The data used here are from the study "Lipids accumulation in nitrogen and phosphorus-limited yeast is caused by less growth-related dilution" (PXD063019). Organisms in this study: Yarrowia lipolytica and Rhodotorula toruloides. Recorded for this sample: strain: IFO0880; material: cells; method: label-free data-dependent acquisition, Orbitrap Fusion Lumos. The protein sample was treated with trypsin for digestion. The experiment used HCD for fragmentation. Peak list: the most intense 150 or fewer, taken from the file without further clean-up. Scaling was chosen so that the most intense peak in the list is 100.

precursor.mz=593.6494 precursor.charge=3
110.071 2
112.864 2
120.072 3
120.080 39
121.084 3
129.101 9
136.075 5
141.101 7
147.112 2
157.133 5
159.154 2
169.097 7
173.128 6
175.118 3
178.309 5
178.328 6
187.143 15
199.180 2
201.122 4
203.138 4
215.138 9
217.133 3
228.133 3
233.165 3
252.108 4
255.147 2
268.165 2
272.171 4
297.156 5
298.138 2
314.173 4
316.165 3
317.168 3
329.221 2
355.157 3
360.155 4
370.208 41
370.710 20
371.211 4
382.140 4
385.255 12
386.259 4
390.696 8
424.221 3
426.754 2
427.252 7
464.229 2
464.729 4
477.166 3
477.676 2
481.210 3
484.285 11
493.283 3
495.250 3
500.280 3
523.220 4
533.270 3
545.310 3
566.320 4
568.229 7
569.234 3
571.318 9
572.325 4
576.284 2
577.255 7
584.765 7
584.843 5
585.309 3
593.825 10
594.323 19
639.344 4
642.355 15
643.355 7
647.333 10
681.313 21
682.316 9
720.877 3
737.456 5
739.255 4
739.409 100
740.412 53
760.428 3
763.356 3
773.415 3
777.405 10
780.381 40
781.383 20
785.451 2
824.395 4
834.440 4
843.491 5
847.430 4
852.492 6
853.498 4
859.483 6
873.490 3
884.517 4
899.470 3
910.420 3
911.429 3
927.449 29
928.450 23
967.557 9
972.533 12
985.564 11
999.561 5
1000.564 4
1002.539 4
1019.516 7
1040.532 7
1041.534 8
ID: NHNMALVFLPAADIPR
P(correct): 0.99
Other possibilities: none
Mods: none
Theoretical neutral mass: 1777.9298 Da
Precursor error: -1.9 ppm
Intensity explained: 62%
Stretches of unproven order: N1-H2, N3-A5
Fragment ions: 739.41 y7, 740.41 y7 iso1, 370.21 y7^2+, 780.38 b7, 120.08 F immonium, 927.45 b8, 928.45 b8 iso1, 681.31 b6, 781.38 b7 iso1, 370.71 y7^2+ iso1, 642.36 y6, 385.26 y3, 682.32 b6 iso1, 571.32 y5, 1041.53 b9 iso1, 390.70 b7^2+, 141.10 int(PA-CO), 1040.53 b9, 643.36 y6 iso1, 169.10 int(PA), 568.23 b5, 852.49 y8, 999.56 y9, 272.17 y2, 386.26 y3 iso1, 1000.56 y9 iso1, 252.11 b2, 371.21 y7^2+ iso2, 572.33 y5 iso1, 853.50 y8 iso1, 911.43 b8-NH3 iso1, 910.42 b8-NH3, 175.12 y1, 121.08 F immonium iso1, 569.23 b5 iso1, 763.36 b7-NH3, 500.28 y4, 464.23 b8^2+, 426.75 y8^2+, 255.15 y2-NH3, 110.07 H immonium